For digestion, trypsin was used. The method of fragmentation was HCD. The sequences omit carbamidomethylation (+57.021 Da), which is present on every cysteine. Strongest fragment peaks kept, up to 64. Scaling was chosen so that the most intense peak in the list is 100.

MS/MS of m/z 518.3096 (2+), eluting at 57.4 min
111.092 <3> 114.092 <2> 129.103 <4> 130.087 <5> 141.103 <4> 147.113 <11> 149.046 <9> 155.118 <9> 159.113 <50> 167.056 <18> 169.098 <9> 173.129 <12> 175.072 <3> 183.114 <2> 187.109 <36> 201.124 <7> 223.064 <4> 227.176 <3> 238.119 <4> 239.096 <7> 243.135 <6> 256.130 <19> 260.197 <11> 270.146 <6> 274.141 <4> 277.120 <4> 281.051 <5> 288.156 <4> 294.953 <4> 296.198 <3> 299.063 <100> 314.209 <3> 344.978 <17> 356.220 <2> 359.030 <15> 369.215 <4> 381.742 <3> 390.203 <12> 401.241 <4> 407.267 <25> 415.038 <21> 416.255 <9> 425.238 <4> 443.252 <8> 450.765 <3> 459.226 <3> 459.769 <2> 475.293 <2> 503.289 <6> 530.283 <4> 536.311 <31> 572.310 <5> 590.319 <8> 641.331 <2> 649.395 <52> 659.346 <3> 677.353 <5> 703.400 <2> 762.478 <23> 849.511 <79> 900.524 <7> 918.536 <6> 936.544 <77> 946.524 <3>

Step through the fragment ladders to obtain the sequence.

The 2+ precursor ion, m/z 518.3096, has neutral mass 1034.605 Da.

Starting from water plus a proton (19.018), the y series reads from the C-terminus:
y1 147.113: +128.095 = K
y2 260.197: +113.084 = L/I
y3 407.267: +147.070 = F
y4 536.311: +129.044 = E
y5 649.395: +113.084 = L/I
y6 762.478: +113.083 = L/I
y7 849.511: +87.033 = S
y8 936.544: +87.033 = S
The last y ion falls 99.07 short of MH+, which corresponds to V

b ions: N-terminus first, starting mass one proton (1.007):
b2 187.109: +186.102 = possibly S + V
b3 274.141: +87.032 = S

VSSLIEFLK, calculated mass 1034.601 Da, is the peptide that was matched. The steps do not tell L from I, so the letters chosen there are not shown by the ladders.

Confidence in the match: 99%
Matched peaks: 129.103 -> y1-H2O; 130.087 -> y1-NH3; 147.113 -> y1; 159.113 -> a2; 169.098 -> b2-H2O; 173.129 -> int(SL-CO); 175.072 -> int(SS); 183.114 -> int(SL-H2O); 187.109 -> b2; 201.124 -> int(SL); 227.176 -> int(LI); 243.135 -> int(IE); 256.130 -> b3-H2O; 260.197 -> y2; 270.146 -> int(SSL-H2O); 274.141 -> b3; 277.120 -> int(EF); 288.156 -> int(SSL); 296.198 -> int(SLI-H2O); 314.209 -> int(SLI); 356.220 -> int(LIE); 369.215 -> b4-H2O; 381.742 -> y6++; 390.203 -> int(IEF); 401.241 -> int(SSLI); 407.267 -> y3; 416.255 -> y7-H2O++; 443.252 -> int(SLIE); 459.769 -> y8-H2O++; 503.289 -> int(LIEF); 536.311 -> y4; 649.395 -> y5; 762.478 -> y6; 849.511 -> y7; 918.536 -> y8-H2O; 936.544 -> y8